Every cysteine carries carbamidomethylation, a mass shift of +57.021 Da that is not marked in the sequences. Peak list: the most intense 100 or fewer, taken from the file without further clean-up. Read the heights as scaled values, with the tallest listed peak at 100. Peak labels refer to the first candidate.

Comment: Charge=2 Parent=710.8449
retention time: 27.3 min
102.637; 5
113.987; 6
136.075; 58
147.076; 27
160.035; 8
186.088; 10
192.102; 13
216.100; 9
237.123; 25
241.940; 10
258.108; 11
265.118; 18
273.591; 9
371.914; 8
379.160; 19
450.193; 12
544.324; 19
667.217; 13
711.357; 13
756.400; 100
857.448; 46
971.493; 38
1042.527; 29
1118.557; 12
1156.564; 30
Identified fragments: y1 +Q (147.076); y4 +RLQ (544.324); y6 +PD (756.400); y7 +T (857.448); y8 +N (971.493); y9 +A (1042.527); y10 +N (1156.564); b2 +YT (265.118); b3 +N (379.160); b4 +A (450.193); y2-NH3 (258.108); a2 (237.123); int. NA (186.088); int. TN (216.100); imm(Y) (136.075)
Proposed peptide: YTNANTPDRLQQ
Probability correct: 99%
Close rivals: none in contention
Elemental formula: C59H93N19O22; Precursor mass error: +0.7 ppm; Cleavages seen: 7 of 11; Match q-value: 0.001; Specificity: one end was not made by the enzyme; Order taken from the database: Y1-T2, P7-D8, R9-Q11

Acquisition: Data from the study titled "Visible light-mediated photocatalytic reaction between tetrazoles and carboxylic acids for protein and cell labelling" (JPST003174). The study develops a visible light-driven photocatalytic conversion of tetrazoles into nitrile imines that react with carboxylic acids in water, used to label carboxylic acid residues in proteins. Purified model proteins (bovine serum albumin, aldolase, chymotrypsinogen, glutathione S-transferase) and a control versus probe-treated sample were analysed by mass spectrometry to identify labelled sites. Experimental condition: material: chymotrypsinogen protein. The digest was prepared with trypsin. Fragmentation: HCD.